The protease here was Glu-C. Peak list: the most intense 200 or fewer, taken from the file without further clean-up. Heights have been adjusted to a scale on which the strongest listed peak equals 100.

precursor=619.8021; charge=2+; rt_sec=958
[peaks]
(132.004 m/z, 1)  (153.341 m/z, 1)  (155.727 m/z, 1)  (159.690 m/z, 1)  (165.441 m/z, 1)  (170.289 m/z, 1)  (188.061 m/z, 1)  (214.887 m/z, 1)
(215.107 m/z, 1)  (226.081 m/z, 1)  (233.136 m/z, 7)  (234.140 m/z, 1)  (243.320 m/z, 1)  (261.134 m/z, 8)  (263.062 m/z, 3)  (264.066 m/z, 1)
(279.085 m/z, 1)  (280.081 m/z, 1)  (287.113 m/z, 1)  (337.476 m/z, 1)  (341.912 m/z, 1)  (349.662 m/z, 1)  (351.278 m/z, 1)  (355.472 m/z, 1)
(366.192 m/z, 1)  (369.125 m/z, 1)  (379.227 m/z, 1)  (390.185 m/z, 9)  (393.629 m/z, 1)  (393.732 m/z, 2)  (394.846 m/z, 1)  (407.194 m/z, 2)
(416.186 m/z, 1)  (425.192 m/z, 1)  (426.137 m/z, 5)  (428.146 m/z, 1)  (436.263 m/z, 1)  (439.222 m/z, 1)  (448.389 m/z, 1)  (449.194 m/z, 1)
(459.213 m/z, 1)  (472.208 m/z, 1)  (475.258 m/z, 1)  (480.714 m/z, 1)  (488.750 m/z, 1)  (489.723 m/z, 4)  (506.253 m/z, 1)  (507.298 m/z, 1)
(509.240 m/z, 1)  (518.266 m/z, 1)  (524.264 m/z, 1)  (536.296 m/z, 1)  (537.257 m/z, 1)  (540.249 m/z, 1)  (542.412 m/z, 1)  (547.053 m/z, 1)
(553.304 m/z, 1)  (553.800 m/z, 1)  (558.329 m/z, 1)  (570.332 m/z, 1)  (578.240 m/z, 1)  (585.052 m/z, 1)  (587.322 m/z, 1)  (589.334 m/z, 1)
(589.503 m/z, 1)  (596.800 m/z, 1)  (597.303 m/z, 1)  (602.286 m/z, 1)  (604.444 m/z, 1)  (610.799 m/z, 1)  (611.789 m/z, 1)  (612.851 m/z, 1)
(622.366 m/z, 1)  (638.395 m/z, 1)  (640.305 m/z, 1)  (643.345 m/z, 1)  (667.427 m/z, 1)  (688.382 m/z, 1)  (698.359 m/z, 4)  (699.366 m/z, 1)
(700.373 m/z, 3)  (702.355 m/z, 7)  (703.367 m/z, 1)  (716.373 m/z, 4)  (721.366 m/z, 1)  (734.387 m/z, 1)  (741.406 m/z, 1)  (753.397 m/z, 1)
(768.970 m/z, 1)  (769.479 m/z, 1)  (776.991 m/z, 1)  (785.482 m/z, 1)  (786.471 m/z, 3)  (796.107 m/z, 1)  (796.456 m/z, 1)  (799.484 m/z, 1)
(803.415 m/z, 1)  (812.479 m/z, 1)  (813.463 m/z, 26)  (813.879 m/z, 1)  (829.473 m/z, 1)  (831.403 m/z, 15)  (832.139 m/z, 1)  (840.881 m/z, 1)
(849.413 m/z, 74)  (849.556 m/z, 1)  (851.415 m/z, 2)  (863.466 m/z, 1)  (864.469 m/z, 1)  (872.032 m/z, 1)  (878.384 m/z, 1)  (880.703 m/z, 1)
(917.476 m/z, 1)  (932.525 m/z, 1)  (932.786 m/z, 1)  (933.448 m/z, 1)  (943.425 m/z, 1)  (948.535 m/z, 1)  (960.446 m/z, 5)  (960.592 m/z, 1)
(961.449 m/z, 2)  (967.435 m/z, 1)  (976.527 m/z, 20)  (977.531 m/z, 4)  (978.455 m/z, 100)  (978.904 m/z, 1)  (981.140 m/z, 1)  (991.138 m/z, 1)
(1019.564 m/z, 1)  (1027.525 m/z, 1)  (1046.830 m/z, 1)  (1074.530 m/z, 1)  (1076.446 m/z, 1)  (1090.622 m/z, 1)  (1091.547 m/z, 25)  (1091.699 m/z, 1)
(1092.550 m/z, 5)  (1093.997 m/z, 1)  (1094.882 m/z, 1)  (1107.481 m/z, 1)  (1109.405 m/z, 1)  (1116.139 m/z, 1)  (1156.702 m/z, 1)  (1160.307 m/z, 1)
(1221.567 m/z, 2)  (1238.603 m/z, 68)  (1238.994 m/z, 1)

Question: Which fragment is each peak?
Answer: y5-H2O (578.240) | parent-H2O(2+) (610.799) | b6 (700.373) | internal PRGIYD (702.355) | b7 (813.463) | y7-H2O (831.403) | y7 (849.413) | a8 (948.535) | y8-H2O (960.446) | y8-H2O iso1 (961.449) | b8 (976.527) | b8 iso1 (977.531) | y8 (978.455) | b9-NH3 (1074.530) | b9 (1091.547) | b9 iso1 (1092.550) | parent (1238.603)

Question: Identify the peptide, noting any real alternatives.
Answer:
1) FIEPRGIYDE (confidence 0.99)

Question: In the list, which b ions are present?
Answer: b6, b7, b8 and b9.

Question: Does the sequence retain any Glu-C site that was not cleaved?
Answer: It has none.